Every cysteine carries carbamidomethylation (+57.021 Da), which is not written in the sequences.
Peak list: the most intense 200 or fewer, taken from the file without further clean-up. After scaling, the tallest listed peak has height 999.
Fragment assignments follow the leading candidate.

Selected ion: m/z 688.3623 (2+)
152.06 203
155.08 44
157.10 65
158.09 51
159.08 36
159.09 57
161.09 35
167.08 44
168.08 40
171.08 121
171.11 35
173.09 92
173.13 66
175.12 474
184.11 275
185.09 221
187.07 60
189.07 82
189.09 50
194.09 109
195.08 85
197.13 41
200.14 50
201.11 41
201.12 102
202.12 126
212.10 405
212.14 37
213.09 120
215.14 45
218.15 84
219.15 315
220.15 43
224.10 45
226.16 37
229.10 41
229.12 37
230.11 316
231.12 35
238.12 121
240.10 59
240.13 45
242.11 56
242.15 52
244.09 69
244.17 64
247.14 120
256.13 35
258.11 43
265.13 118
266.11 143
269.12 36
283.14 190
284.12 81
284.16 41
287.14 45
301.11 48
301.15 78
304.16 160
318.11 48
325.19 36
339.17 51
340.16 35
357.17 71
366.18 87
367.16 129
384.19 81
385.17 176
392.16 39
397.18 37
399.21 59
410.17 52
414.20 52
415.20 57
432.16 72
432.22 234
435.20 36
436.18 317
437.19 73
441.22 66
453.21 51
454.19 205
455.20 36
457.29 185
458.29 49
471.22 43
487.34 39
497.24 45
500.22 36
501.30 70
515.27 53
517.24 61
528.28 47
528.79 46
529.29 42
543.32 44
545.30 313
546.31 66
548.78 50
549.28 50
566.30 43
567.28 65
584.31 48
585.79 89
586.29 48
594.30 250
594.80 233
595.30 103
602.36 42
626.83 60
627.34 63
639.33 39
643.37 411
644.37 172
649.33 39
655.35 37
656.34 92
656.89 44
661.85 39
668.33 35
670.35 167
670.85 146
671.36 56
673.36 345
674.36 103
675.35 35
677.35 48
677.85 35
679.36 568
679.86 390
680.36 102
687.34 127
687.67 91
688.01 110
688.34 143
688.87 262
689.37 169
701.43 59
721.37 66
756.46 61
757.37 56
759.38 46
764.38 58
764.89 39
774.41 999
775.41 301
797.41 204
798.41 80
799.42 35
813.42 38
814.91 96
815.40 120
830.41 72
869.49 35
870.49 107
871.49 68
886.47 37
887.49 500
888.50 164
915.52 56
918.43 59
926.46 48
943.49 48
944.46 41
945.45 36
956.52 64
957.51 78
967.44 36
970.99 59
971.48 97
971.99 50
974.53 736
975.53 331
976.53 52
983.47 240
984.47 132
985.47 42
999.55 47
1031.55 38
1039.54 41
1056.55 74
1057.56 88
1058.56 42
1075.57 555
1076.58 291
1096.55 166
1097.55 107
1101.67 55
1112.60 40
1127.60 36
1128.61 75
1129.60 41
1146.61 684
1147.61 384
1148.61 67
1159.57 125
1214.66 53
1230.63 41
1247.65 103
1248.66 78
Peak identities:
ion	m/z
internal TA-H2O	155.08
y1-NH3	158.09
internal TS-CO	161.09
internal TS-H2O	171.08
internal TA	173.09
internal SL-CO	173.13
y1	175.12
internal TS	189.09
internal LT-H2O	197.13
internal SL	201.12
a2	202.12
b2-H2O	212.10
b2-NH3	213.09
internal LT	215.14
b2	230.11
b2 isotope	231.12
internal QE-H2O	240.10
internal QL	242.15
internal QE	258.11
b3-H2O	283.14
b3-NH3	284.12
y2-NH3	287.14
b3	301.15
y2	304.16
b4-H2O	384.19
b4-NH3	385.17
y3-NH3	415.20
y3	432.22
b5-H2O	471.22
y4	545.30
y4 isotope	546.31
b6-H2O	584.31
y5-H2O	655.35
y5-NH3	656.34
y5	673.36
y5 isotope	674.36
prec-H2O(2+)	679.36
prec-H2O(2+) isotope	679.86
prec-H2O(2+) 2nd isotope	680.36
y6	774.41
y6 isotope	775.41
y7-H2O	869.49
y7	887.49
y7 isotope	888.50
y8-H2O	956.52
y8	974.53
y8 isotope	975.53
y8 2nd isotope	976.53
y9-H2O	1057.56
y9-H2O isotope	1058.56
y9	1075.57
y9 isotope	1076.58
y10-H2O	1128.61
y10	1146.61
y10 isotope	1147.61
y10 2nd isotope	1148.61
y11-NH3	1230.63
y11	1247.65
y11 isotope	1248.66
Rank 1: QTATSLTQLQER (confidence 0.99)
Modifications: none
Theoretical neutral mass: 1374.7103 Da
Error: -0.2 ppm
Explained intensity: 49%
Cleavages seen: 11 of 11
From protein: DNA recombination protein RmuC homolog (SPO3361, Q5LN51)
Residues: 136-147
Observed mass: 1374.710 Da
Order not fixed by the main ion series: none
Likely interfering peptide: RPQDYVALTDAK, charge 2, m/z 688.86; its peaks: y2 218.15, b4 497.24, b6 759.38, b7 830.41, b10 1159.57

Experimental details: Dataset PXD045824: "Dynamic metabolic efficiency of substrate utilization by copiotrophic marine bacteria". The study's record names Alteromonas macleodii and Ruegeria pomeroyi DSS-3. Conditions of this sample: strain: DSS-3; material: cells; medium: glucose + acetate. The peptides result from digestion with trypsin. Note that the instrument was Orbitrap Fusion.